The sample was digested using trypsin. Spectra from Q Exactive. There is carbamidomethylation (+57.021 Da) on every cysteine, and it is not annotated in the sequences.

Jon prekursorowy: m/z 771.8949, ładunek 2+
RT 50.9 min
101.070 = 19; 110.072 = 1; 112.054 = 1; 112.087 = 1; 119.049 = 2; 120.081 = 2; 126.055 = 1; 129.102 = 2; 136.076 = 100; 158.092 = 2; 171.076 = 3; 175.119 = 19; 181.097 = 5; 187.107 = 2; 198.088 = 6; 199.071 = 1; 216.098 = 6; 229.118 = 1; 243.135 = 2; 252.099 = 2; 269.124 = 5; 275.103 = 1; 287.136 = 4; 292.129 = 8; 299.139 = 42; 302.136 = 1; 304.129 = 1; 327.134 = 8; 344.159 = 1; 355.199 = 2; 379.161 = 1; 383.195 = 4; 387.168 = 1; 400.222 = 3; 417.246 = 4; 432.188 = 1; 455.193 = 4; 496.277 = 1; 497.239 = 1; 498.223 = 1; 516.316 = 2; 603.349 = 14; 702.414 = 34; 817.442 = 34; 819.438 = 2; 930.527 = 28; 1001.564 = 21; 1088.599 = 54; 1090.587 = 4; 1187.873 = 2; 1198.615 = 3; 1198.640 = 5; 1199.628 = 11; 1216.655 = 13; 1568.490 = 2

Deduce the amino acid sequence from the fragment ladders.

Precursor m/z 771.8949, charge 2+, neutral mass 1541.775 Da.

y series, read from the C-terminus, beginning at water plus a proton (19.018):
y1 175.119: +156.101 = R
y3 417.246: +242.127 = a gap consistent with E + L/I, or K + N
y4 516.316: +99.070 = V
y5 603.349: +87.033 = S
y6 702.414: +99.065 = V
y7 817.442: +115.028 = D
y8 930.527: +113.085 = L/I
y9 1001.564: +71.037 = A
y10 1088.599: +87.035 = S
y11 1216.655: +128.056 = Q
Subtract the last y ion from the whole peptide (MH+): 326.13 = tentatively Y + Y

b series (read from the N-terminus; start 1.007, a proton):
b2 327.134: +326.127 = tentatively Y + Y
b3 455.193: +128.059 = Q

Sequence with mass gaps: [326.127 Da]QSALDVSV[242.127 Da]R. L stands for leucine or isoleucine, which have the same mass.

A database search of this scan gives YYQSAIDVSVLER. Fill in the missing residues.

326.127 Da is YY, whose residues add up to 326.127.
242.127 Da is LE, whose residues add up to 242.127.
Whole peptide: calculated 1541.773 Da, measured 1541.775.

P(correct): 0.99
Peak assignments: 101.07 -> imm Q, 112.09 -> imm R-NH3, 136.08 -> imm Y, 158.09 -> y1-NH3, 175.12 -> y1, 187.11 -> int(VS), 198.09 -> int(QS-H2O), 216.10 -> int(QS), 229.12 -> int(ID), 243.14 -> int(LE), 287.14 -> y2-NH3, 292.13 -> int(YQ), 299.14 -> a2, 302.14 -> int(DVS), 327.13 -> b2, 379.16 -> int(YQS), 400.22 -> y3-NH3, 417.25 -> y3, 455.19 -> b3, 516.32 -> y4, 603.35 -> y5, 702.41 -> y6, 817.44 -> y7, 930.53 -> y8, 1001.56 -> y9, 1088.60 -> y10, 1198.64 -> y11-H2O, 1199.63 -> y11-NH3, 1216.66 -> y11